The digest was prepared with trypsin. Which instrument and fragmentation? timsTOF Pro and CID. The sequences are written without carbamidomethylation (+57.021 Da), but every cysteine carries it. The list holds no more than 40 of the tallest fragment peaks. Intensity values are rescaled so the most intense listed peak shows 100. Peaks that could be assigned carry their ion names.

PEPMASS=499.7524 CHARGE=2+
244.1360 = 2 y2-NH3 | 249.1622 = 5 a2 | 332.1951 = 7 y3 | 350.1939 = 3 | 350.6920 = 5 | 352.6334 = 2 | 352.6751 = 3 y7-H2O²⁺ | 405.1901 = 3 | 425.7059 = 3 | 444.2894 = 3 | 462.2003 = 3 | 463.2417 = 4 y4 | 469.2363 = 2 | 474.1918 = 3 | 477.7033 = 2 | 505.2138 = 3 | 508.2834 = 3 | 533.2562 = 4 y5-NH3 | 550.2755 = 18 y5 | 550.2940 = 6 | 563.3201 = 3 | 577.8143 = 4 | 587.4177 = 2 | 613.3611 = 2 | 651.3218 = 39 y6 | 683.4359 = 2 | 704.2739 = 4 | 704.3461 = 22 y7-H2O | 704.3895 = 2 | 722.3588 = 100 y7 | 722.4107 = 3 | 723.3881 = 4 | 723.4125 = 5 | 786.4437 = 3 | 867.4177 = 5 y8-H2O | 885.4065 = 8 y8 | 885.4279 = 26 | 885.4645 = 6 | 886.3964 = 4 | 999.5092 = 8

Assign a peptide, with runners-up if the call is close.
LYATSMANK - high, 99%

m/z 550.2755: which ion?
Peak at m/z 550.2755, assigned y5: the last 5 residues (SMANK), charge 1+.

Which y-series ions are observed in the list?
y3, y4, y5, y6, y7 and y8.

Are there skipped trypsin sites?
None were missed.

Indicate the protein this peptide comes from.
Probable mediator of RNA polymerase II transcription subunit 26c (MED26C, F4KFC7), residues 47 to 55 (shared; other genes: 3).